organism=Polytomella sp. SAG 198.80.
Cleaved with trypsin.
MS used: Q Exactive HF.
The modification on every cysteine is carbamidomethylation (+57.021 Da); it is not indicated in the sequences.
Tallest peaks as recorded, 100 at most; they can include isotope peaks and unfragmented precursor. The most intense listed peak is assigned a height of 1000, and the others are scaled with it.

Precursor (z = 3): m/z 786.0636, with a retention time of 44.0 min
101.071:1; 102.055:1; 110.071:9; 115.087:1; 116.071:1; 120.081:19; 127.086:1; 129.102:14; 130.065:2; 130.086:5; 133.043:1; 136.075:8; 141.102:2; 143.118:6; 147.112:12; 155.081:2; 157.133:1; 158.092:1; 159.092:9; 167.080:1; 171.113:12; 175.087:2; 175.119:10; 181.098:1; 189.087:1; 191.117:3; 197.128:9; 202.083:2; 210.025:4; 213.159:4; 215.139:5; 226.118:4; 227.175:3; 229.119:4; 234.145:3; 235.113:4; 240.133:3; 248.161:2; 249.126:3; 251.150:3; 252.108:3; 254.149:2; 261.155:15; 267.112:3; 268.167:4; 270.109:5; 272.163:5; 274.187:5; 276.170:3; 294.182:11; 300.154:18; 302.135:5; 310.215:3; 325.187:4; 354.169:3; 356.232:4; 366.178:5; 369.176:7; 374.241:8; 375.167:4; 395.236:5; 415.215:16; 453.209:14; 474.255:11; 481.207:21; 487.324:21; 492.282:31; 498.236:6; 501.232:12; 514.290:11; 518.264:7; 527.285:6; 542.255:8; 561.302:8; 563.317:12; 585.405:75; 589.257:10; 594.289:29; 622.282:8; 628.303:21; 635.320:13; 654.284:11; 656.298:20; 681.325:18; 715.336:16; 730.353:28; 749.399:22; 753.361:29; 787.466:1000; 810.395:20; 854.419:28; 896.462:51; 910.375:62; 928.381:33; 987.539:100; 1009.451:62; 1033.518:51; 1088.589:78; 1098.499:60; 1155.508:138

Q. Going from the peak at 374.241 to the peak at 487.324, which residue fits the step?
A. Between the peaks lies a gap of 113.083, matching leucine or isoleucine (L/I), for which the residue mass is 113.084.

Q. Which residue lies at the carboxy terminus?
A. K, lysine.

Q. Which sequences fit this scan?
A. LDDHISCSVAGLTSDANILINK, probability 99%

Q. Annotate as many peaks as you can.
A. 110.071: imm. H | 129.102: y1-H2O+ | 130.086: y1-NH3+ | 133.043: imm. C(cam) | 143.118: int. VA-CO | 147.112: y1+ | 171.113: int. VA | 189.087: int. TS | 197.128: int. LT-H2O | 215.139: int. LT | 227.175: int. IL | 229.119: b2+ | 251.150: int. HI | 261.155: y2+ | 356.232: y3-H2O+ | 366.178: int. DHI | 374.241: y3+ | 453.209: a4+ | 481.207: b4+ | 487.324: y4+ | 594.289: b5+ | 681.325: b6+ | 910.375: b8-H2O+ | 928.381: b8+ | 987.539: y9+ | 1009.451: b9-H2O+ | 1088.589: y10+ | 1098.499: b10+ | 1155.508: b11+